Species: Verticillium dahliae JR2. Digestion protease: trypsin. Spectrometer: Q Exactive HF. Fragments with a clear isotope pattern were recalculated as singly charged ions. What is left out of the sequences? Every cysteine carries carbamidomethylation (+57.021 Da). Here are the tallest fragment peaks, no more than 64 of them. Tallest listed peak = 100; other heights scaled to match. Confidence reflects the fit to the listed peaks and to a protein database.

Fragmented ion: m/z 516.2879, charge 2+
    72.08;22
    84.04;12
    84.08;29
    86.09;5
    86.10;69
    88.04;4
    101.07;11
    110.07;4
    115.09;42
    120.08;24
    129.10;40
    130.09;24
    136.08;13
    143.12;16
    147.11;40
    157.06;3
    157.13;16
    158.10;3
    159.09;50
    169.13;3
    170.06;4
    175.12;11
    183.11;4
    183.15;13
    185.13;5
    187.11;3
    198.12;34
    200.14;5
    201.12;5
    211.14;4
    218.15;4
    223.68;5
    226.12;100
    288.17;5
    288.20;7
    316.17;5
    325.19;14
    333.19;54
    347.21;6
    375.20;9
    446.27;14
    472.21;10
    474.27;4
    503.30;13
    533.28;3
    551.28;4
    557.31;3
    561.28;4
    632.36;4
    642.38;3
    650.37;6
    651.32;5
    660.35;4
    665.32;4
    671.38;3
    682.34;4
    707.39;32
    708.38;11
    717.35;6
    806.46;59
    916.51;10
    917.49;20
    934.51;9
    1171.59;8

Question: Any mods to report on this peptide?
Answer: No, none to report.

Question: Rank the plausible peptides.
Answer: PQVGFGLWK
Confidence: 99%
Other candidates: none found

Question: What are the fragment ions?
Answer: 226.12: b2 | 86.10: L/I immonium | 806.46: y7 | 333.19: y2 | 159.09: W immonium | 147.11: y1 | 129.10: y1-H2O | 198.12: a2 | 707.39: y6 | 84.08: K-NH3 immonium | 130.09: y1-NH3 | 120.08: F immonium | 72.08: V immonium | 917.49: y8-NH3 | 325.19: b3 | 446.27: y3 | 503.30: y4 | 84.04: Q-NH3 immonium | 101.07: Q immonium | 934.51: y8 | 375.20: internal GFGL | 650.37: y5 | 316.17: y2-NH3

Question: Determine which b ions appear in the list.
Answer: b2 and b3.

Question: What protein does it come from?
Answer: NADP-dependent oxidoreductase domain-containing protein (BJF96_g2448, A0A444S9C9), residues 22 to 30 (shared; other genes: 1).

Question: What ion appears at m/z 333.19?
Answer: The signal at m/z 333.19 corresponds to y2, namely the last 2 residues (WK), charge 1+.

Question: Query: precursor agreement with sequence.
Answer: Theoretical m/z = 516.2873, thus error = +1.2 ppm.